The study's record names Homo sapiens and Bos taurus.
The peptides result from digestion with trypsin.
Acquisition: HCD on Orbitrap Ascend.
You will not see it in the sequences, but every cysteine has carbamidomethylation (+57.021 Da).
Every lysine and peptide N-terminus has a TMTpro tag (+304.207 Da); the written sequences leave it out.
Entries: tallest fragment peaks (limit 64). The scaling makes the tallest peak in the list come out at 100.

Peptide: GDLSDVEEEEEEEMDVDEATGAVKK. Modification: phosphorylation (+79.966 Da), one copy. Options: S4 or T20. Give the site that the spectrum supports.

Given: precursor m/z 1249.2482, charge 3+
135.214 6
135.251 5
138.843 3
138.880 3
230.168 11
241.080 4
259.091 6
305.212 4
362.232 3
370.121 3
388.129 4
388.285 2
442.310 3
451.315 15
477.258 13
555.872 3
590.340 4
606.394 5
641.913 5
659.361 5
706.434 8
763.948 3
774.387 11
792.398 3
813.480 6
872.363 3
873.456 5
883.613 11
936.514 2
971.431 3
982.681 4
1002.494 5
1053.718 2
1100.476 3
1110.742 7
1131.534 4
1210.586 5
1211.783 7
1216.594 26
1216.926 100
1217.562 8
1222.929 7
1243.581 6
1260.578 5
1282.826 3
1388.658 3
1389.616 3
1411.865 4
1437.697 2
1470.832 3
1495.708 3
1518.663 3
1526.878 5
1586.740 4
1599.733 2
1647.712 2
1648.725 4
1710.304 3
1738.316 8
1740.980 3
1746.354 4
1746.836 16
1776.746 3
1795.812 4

It sits on S4: GDLS[Phospho]DVEEEEEEEMDVDEATGAVKK. S4 fits y8 2+ at 706.434, y10 2+ at 813.480 and y6 at 1211.783; the alternative, T20, fails to.

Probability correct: 99%
Ion assignments: internal EE-H2O = 241.080, internal EE = 259.091, tag ion = 305.212, b1 = 362.232, internal EEE-H2O = 370.121, internal EEE = 388.129, y2 2+ = 442.310, y1 = 451.315, b2 = 477.258, y5 2+ = 555.872, b3 = 590.340, y6 2+ = 606.394, y7 2+ = 641.913, b4-H3PO4 = 659.361, y8 2+ = 706.434, y9 2+ = 763.948, b5-H3PO4 = 774.387, y10 2+ = 813.480, b5 = 872.363, b6-H3PO4 = 873.456, y2 = 883.613, y12 2+ = 936.514, b6 = 971.431, y3 = 982.681, b7-H3PO4 = 1002.494, y4 = 1053.718, b7 = 1100.476, y5 = 1110.742, b8-H3PO4 = 1131.534, y6 = 1211.783, prec-H3PO4 3+ = 1216.594, prec-H3PO4 3+ iso1 = 1216.926, prec-NH3 3+ = 1243.581, b9-H3PO4 = 1260.578, y7 = 1282.826, b10-H3PO4 = 1389.616, y8 = 1411.865, y20 2+ = 1437.697, b11-H3PO4 = 1518.663, y9 = 1526.878, b12-H3PO4 = 1647.712, b12-H3PO4 iso1 = 1648.725, y11 = 1740.980, b13-H3PO4 = 1776.746